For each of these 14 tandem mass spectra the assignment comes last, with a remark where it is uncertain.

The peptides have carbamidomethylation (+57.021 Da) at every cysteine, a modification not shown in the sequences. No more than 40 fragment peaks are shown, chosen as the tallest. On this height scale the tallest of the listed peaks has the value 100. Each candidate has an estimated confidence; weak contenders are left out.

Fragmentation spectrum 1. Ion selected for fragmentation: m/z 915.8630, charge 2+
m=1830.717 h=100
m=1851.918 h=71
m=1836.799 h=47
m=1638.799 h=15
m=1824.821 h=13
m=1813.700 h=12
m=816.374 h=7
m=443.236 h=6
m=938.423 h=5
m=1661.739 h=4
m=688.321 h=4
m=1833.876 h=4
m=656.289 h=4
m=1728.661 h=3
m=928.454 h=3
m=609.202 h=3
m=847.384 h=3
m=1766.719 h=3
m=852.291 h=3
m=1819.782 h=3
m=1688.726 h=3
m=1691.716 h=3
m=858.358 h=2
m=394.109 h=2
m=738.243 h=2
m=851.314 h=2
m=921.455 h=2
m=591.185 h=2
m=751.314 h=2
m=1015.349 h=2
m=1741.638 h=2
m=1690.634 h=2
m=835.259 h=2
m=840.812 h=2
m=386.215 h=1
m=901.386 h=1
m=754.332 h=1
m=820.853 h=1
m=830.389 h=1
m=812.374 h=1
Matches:
- M[Oxidation]MDSQENYGANMGPNR (65%)
- MM[Oxidation]DSQENYGANMGPNR (25%)
Localization is not certain.
Fragment ions for the first candidate:
386.215,y_3
394.109,b_3
443.236,y_4
591.185,b_5-H2O
609.202,b_5
688.321,y_6
738.243,b_6
816.374,y_8
835.259,b_7-NH3
852.291,b_7
1015.349,b_8
1830.717,precursor

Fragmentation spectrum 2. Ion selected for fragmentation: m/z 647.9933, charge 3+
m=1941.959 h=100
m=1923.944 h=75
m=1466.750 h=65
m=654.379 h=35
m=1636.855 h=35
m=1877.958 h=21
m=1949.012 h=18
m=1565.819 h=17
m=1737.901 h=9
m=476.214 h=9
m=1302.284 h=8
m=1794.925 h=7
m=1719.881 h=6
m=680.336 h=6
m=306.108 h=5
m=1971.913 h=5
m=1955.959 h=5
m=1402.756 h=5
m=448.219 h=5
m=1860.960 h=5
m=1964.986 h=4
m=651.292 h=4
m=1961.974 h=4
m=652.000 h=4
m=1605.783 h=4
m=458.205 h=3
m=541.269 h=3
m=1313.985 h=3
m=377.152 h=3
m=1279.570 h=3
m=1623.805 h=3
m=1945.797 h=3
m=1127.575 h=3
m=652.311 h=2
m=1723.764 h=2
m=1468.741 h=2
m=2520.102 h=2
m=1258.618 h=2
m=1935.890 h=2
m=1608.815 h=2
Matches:
- M[Oxidation]GTAVPRPPQDM[Oxidation]GQLGVR (90%)
PTMs: oxidation on M1 and oxidation on M12
Molecular formula: C80H136N26O26S2
Precursor error: +1.0 ppm
Explained intensity: 54%
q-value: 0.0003
Fragment ions:
306.108,b_3
377.152,b_4
448.219,a_5
458.205,b_5-H2O
476.214,b_5
1402.756,y_13-CH4SO
1466.750,y_13
1565.819,y_14
1636.855,y_15
1719.881,y_16-H2O
1737.901,y_16
1794.925,y_17
1941.959,precursor

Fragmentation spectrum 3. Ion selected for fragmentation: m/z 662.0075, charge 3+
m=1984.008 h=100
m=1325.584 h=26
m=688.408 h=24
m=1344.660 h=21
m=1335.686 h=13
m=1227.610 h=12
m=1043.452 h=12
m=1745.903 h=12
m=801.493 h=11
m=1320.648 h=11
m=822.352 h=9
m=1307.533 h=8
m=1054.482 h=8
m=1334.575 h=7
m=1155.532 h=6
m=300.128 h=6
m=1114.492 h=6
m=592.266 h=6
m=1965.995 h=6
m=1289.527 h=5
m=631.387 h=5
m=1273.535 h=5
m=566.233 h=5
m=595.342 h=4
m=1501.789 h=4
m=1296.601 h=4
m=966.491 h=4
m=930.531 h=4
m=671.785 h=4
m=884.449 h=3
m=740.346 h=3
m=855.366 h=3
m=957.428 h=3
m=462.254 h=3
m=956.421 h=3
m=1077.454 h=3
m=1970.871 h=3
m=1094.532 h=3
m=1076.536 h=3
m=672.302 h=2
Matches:
- THDKEGVSEAELGGTGLKR (90%)
PTMs: none
Molecular formula: C82H138N26O31
Precursor error: -0.7 ppm
Explained intensity: 46%
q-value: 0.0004
Fragment ions:
592.266,b_11++
631.387,y_6
688.408,y_7
801.493,y_8
930.531,y_9
1054.482,b_10
1296.601,b_12
1745.903,y_17
1984.008,precursor

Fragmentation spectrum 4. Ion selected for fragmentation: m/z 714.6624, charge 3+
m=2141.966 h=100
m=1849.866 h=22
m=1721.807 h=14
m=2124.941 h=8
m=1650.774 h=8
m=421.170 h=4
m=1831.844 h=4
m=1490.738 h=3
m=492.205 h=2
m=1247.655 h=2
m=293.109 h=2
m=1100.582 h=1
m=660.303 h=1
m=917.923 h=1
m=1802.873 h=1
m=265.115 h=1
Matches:
- YEQACNEFTTHVM[Oxidation]NLLR (90%)
PTMs: oxidation on M13
Molecular formula: C91H140N26O30S2
Precursor error: -0.8 ppm
Explained intensity: 94%
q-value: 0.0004
Fragment ions:
265.115,a_2
293.109,b_2
421.170,b_3
492.205,b_4
660.303,y_16+++
1100.582,y_9
1247.655,y_10
1490.738,y_12
1650.774,y_13
1721.807,y_14
1831.844,y_15-H2O
1849.866,y_15
2141.966,precursor

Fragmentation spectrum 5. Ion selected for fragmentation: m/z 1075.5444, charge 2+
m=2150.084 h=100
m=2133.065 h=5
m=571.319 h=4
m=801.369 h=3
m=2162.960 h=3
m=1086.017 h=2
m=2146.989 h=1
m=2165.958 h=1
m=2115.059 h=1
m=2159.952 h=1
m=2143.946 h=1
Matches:
- QAASTSGPTPPASQALNPQAQK (60%)
Fragment ions:
571.319,y_5
801.369,b_9
2150.084,precursor

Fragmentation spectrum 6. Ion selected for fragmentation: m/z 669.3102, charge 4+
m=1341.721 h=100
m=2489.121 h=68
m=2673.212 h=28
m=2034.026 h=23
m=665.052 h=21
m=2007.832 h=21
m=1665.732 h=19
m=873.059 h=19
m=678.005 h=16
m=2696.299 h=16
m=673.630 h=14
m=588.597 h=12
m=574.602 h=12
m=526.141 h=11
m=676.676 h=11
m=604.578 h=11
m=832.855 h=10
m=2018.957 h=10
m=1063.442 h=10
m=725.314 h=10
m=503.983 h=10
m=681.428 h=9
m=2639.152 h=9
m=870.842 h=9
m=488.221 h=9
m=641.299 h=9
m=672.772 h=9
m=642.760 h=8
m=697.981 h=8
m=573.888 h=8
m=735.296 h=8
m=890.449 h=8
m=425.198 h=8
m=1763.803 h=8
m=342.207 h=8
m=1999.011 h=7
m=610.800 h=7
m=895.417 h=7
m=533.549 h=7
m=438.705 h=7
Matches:
- ANGNARPETVTNDDEEALDEETKR (60%)
Fragment ions:
588.597,y_15+++
665.052,precursor-NH3++++
725.314,y_12++
832.855,y_14++
890.449,y_7
2489.121,y_22

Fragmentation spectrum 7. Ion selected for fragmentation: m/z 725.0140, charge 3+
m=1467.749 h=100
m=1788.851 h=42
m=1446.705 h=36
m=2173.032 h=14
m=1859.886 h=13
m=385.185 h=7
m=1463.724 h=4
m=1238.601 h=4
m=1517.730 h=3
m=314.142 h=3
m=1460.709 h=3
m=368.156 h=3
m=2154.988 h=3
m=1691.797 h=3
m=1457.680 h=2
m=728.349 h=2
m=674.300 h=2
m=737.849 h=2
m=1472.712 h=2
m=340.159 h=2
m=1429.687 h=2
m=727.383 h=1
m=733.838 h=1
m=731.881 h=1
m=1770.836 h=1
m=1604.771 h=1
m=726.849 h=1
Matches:
- AGGQAPSSPSYENSLHSLQSR (90%)
PTMs: none
Molecular formula: C90H141N29O34
Precursor error: +0.3 ppm
Explained intensity: 35%
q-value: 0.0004
Fragment ions:
314.142,b_4
368.156,b_5-NH3
385.185,b_5
727.383,y_6
1517.730,y_13
1604.771,y_14
1691.797,y_15
1770.836,y_16-H2O
1788.851,y_16
1859.886,y_17
2173.032,precursor

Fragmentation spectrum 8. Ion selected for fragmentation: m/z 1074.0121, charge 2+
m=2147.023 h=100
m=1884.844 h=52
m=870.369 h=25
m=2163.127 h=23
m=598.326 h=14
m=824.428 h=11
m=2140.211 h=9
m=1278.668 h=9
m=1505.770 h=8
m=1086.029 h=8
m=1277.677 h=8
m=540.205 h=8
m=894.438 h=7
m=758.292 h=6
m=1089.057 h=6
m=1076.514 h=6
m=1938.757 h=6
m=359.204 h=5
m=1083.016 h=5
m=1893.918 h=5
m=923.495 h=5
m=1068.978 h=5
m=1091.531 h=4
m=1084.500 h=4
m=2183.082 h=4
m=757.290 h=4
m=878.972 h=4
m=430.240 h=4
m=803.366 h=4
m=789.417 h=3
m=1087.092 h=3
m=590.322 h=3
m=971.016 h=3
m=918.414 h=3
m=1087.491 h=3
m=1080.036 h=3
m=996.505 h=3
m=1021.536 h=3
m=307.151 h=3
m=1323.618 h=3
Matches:
- DMISM[Oxidation]YLPGAEVPEPAAPSR (85%)
PTMs: oxidation on M5
Molecular formula: C93H147N23O31S2
Precursor error: +1.0 ppm
Explained intensity: 44%
Fragment ions:
359.204,y_3
430.240,y_4
598.326,y_6
757.290,b_6
824.428,y_8
870.369,b_7
894.438,y_17++
923.495,y_9
2147.023,precursor

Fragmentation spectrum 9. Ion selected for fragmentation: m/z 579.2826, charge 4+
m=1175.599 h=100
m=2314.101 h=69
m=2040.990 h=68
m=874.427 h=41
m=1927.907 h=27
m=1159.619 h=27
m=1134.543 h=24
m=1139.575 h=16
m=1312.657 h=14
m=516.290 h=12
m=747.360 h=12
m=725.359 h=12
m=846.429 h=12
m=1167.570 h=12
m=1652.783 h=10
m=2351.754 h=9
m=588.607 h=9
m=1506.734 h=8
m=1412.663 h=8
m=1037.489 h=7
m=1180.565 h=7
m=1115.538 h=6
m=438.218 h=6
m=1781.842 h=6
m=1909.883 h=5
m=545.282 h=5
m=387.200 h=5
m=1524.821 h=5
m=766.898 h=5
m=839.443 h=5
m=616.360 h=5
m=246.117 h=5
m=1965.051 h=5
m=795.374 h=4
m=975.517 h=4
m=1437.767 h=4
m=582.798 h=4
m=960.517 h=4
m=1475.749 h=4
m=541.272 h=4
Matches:
- SWLFQHLMHPYPTEDEKR (90%)
PTMs: none
Molecular formula: C106H152N28O29S
Precursor error: +0.5 ppm
Explained intensity: 44%
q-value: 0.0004
Fragment ions:
387.200,b_3
874.427,y_7
1037.489,y_8
1134.543,y_9
1180.565,b_9
1652.783,y_13
1909.883,y_15-H2O
1927.907,y_15
2040.990,y_16
2314.101,precursor

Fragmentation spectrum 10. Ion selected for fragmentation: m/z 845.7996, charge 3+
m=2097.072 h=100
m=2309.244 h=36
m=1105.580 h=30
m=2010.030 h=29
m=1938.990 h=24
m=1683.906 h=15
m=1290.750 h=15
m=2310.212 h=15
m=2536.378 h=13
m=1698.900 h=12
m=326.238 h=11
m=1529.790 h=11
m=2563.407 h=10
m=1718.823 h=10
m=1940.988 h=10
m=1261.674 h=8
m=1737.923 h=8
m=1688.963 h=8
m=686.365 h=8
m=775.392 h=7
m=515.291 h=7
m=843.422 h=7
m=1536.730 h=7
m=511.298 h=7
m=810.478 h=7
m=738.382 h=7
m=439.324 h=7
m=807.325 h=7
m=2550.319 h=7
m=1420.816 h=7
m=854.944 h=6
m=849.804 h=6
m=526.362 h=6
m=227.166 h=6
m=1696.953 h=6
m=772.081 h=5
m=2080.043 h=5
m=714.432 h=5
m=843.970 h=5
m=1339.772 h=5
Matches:
- ILVISADSGM[Oxidation]IEPVVNAVSIHQVK (90%)
PTMs: oxidation on M10
Molecular formula: C112H191N29O35S
Precursor error: -0.3 ppm
Explained intensity: 55%
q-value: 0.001
Fragment ions:
326.238,b_3
439.324,b_4
511.298,y_4
526.362,b_5
810.478,y_7
1105.580,y_21++
1290.750,y_12
1938.990,y_18
2010.030,y_19
2080.043,y_20-NH3
2097.072,y_20
2309.244,y_22

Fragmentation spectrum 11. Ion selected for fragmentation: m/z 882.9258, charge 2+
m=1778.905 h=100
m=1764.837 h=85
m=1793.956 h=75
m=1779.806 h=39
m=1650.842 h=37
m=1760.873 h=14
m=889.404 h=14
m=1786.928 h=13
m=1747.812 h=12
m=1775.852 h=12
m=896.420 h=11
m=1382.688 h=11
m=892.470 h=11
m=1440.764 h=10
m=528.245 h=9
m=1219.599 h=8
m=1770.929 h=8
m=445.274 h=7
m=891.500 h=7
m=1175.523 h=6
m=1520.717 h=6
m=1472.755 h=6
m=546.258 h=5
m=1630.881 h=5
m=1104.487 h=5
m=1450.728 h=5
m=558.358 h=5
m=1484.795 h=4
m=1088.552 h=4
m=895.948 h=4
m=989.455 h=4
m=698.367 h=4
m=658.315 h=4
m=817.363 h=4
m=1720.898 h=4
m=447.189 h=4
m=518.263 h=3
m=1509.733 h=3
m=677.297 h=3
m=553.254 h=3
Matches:
- MIDSVMNCQQLANLK (90%)
PTMs: only the fixed ones
Molecular formula: C72H125N21O24S3
Precursor error: +0.1 ppm
Explained intensity: 24%
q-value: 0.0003
Fragment ions:
445.274,y_4
447.189,b_4
518.263,a_5
528.245,b_5-H2O
546.258,b_5
558.358,y_5
677.297,b_6
1088.552,y_9
1219.599,y_10
1520.717,y_13
1764.837,precursor

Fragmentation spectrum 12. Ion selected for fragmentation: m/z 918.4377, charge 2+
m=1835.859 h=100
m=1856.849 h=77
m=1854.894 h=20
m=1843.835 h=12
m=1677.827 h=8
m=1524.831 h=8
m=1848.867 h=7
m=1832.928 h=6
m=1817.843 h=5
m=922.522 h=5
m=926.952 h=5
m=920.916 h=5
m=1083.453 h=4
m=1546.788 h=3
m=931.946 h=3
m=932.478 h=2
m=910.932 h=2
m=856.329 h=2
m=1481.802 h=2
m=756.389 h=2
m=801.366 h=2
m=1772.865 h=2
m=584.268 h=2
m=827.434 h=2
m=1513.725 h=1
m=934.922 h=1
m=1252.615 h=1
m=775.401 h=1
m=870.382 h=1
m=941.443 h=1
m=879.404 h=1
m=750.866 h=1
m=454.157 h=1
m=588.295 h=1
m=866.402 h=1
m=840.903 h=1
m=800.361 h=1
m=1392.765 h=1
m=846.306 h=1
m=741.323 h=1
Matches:
- NPDGSLSQAAM[Oxidation]MQSALAK (35%)
- NPDGSLSQAAMM[Oxidation]QSALAK (25%)
Localization is not certain.
Fragment ions for the first candidate:
454.157,b_5-NH3
584.268,b_6
870.382,b_9
941.443,b_10
1252.615,y_12
1835.859,precursor

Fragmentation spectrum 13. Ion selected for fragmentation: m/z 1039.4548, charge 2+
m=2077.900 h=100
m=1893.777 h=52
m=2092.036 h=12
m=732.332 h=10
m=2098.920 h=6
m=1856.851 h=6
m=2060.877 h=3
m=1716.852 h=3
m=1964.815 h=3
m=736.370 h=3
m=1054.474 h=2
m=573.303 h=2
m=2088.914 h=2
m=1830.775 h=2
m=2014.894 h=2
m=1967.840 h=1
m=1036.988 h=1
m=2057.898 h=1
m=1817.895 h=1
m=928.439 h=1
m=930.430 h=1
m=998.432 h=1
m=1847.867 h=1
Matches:
- IAPQYYDM[Oxidation]SNFPQCEAK (90%)
PTMs: oxidation on M8
Molecular formula: C91H132N22O30S2
Precursor error: +1.4 ppm
Explained intensity: 78%
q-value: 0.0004
Fragment ions:
573.303,b_5
732.332,y_6
736.370,b_6
998.432,b_8
1893.777,y_15
1964.815,y_16
2077.900,precursor

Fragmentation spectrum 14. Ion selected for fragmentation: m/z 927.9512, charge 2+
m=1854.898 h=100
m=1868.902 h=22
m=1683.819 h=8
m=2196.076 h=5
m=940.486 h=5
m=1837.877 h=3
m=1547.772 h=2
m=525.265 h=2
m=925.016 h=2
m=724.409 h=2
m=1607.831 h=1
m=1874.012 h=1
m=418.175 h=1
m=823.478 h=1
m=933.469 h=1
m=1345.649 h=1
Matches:
- SCAVENEELVQHLGAAK (90%)
PTMs: only the fixed ones
Molecular formula: C77H127N23O28S
Precursor error: -3.4 ppm
Explained intensity: 67%
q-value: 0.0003
Fragment ions:
418.175,b_4
724.409,y_7
823.478,y_8
1607.831,y_15
1854.898,precursor

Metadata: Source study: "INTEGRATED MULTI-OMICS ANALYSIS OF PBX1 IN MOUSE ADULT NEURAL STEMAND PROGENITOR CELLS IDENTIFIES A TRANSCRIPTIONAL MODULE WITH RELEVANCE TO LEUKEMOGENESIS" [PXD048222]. Sample species: Mus musculus. Cleaved with trypsin. The experiment used timsTOF Pro 2 as its mass spectrometer. Processing: isotope clusters collapsed and converted to charge 1; other peaks left as measured.